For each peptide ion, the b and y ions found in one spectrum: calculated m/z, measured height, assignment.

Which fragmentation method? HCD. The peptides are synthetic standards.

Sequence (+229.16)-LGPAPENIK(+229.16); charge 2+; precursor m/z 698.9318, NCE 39
343.254/86 <b1+>
376.276/80 <y1+>
400.276/63 <b2+>
415.253/14 <y5++>
450.771/1 <y6++>
489.360/27 <y2+>
497.328/10 <b3+>
527.808/3 <y8++>
568.366/56 <b4+>
603.403/38 <y3+>
732.445/7 <y4+>
794.461/14 <b6+>
829.498/100 <y5+>
900.535/12 <y6+>
908.504/26 <b7+>
997.588/21 <y7+>
1021.588/10 <b8+>
1054.609/44 <y8+>

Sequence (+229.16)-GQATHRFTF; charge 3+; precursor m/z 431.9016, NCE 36
166.086/51 <y1+>
267.134/4 <y2+>
285.655/3 <y4++>
287.192/35 <b1+>
354.185/9 <y5++>
362.701/4 <b5++>
415.250/100 <b2+>
440.751/18 <b6++>
486.287/46 <b3+>
514.285/25 <b7++>
570.303/31 <y4+>
587.335/21 <b4+>
707.362/45 <y5+>
724.394/7 <b5+>
808.410/13 <y6+>
879.447/5 <y7+>

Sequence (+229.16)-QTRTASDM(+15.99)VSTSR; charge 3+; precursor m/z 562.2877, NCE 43
175.119/32 <y1+>
262.151/10 <y2+>
308.192/13 <b3++>
358.229/14 <b1+>
358.716/3 <b4++>
363.199/10 <y3+>
394.235/3 <b5++>
437.751/4 <b6++>
450.231/29 <y4+>
459.276/26 <b2+>
495.264/100 <b7++>
549.299/18 <y5+>
568.782/8 <b8++>
618.316/2 <b9++>
696.334/5 <y6+>
712.356/3 <b11++>
989.521/3 <b7+>

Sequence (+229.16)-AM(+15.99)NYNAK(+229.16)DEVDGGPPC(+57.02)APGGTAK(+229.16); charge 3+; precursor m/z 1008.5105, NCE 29
301.207/8 <b1+>
376.276/14 <y1+>
380.232/3 <y6++>
447.313/8 <y2+>
544.292/3 <y9++>
548.361/5 <y3+>
592.818/54 <y10++>
605.382/8 <y4+>
634.347/5 <b7++>
662.403/5 <y5+>
691.861/22 <b8++>
725.349/3 <b4+>
756.382/14 <b9++>
756.888/5 <y14++>
759.456/100 <y6+>
805.916/8 <b10++>
830.493/19 <y7+>
839.392/3 <b5+>
863.430/68 <b11++>
891.940/8 <b12++>
920.451/35 <b13++>
968.977/11 <b14++>
990.524/8 <y8+>
1087.577/32 <y9+>
1093.070/5 <y18++>
1097.519/11 <b16++>
1133.038/19 <b17++>
1150.091/3 <y19++>
1184.630/27 <y10+>
1231.623/3 <y20++>
1241.651/8 <y11+>
1289.109/5 <b21++>
1298.672/54 <y12+>
1413.699/8 <y13+>
1512.768/5 <y14+>
1641.810/5 <y15+>
1839.895/5 <b13+>

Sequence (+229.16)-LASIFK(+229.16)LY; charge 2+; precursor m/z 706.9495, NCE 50
343.254/79 <b1+>
414.291/68 <b2+>
501.323/100 <b3+>
614.407/28 <b4+>
652.423/6 <y3+>
761.476/11 <b5+>
799.492/11 <y4+>
999.608/5 <y6+>

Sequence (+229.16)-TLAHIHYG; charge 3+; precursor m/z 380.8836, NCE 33
239.103/30 <y2+>
313.656/12 <y5++>
326.703/57 <b4++>
331.218/51 <b1+>
349.174/2 <y6++>
376.162/27 <y3+>
383.245/5 <b5++>
444.302/66 <b2+>
451.774/8 <b6++>
489.246/6 <y4+>
515.339/100 <b3+>
626.305/4 <y5+>
652.398/93 <b4+>
697.342/3 <y6+>
765.482/35 <b5+>

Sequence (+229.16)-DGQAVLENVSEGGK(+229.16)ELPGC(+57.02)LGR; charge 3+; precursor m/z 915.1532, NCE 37
175.119/39 <y1+>
232.140/11 <y2+>
345.197/50 <b1+>
402.219/12 <b2+>
505.255/6 <y4+>
530.277/52 <b3+>
562.277/11 <y5+>
601.314/84 <b4+>
629.861/6 <y9++>
658.371/14 <y10++>
659.329/100 <y6+>
686.882/34 <y11++>
700.383/100 <b5+>
751.403/12 <y12++>
772.413/50 <y7+>
794.919/23 <y13++>
813.467/47 <b6+>
844.454/10 <y14++>
901.456/41 <y8+>
922.002/19 <b14++>
942.509/40 <b7+>
965.996/11 <y16++>
986.523/49 <b15++>
1022.538/22 <y17++>
1043.065/23 <b16++>
1056.552/33 <b8+>
1072.073/13 <y18++>
1107.591/12 <y19++>
1120.102/6 <b18++>
1155.621/17 <b9+>
1200.131/21 <y21++>
1242.653/11 <b10+>
1285.170/22 <b21++>
1371.695/12 <b11+>
1372.757/20 <y11+>
1501.799/8 <y12+>
1588.831/21 <y13+>
1930.985/5 <y16+>

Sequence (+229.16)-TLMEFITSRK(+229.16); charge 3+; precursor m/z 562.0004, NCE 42
266.692/3 <y2++>
310.208/6 <y3++>
331.218/37 <b1+>
360.732/6 <y4++>
376.276/63 <y1+>
417.274/4 <y5++>
444.302/46 <b2+>
490.808/38 <y6++>
532.377/2 <y2+>
555.329/7 <y7++>
575.342/45 <b3+>
619.409/4 <y3+>
620.850/14 <y8++>
654.863/8 <b9++>
677.392/26 <y9++>
704.385/100 <b4+>
720.457/10 <y4+>
833.541/5 <y5+>
851.453/41 <b5+>
964.538/7 <b6+>
980.609/7 <y6+>
1065.585/2 <b7+>
1109.652/6 <y7+>
1152.617/1 <b8+>
1240.692/5 <y8+>

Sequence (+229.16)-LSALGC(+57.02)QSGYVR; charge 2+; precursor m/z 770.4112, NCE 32
175.119/53 <y1+>
274.187/4 <y2+>
343.254/61 <b1+>
430.286/31 <b2+>
494.272/6 <y4+>
501.323/42 <b3+>
555.772/3 <y10++>
581.304/9 <y5+>
614.407/36 <b4+>
671.429/19 <b5+>
709.363/6 <y6+>
831.460/19 <b6+>
869.393/8 <y7+>
926.415/46 <y8+>
959.518/11 <b7+>
1039.499/23 <y9+>
1046.550/8 <b8+>
1103.572/30 <b9+>
1110.536/27 <y10+>
1197.568/100 <y11+>
1266.635/26 <b10+>
1365.703/26 <b11+>